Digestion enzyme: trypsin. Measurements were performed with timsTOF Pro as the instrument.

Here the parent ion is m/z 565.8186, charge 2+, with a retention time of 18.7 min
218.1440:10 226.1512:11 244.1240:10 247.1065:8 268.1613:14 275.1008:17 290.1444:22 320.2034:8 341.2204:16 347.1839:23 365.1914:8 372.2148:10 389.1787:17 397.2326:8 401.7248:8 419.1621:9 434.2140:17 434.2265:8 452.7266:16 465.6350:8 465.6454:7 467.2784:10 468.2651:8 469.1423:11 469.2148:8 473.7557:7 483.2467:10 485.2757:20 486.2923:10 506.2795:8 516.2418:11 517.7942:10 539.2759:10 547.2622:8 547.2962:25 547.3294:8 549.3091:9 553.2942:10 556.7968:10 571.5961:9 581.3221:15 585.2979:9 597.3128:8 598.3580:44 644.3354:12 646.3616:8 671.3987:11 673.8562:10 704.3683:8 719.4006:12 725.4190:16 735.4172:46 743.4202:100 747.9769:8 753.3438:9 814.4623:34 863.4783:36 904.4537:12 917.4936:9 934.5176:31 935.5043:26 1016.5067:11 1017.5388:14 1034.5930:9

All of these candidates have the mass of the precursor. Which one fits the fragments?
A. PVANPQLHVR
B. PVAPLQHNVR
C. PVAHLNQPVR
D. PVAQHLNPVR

PVAQHLNPVR, candidate D.

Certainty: firm
What each peak is: {"268.16": "b3", "365.19": "int(HLN)", "485.28": "y4", "516.24": "b5-NH3", "581.32": "y5-NH3", "598.36": "y5", "646.36": "b6", "735.42": "y6", "863.48": "y7", "917.49": "y8-NH3", "934.52": "y8"}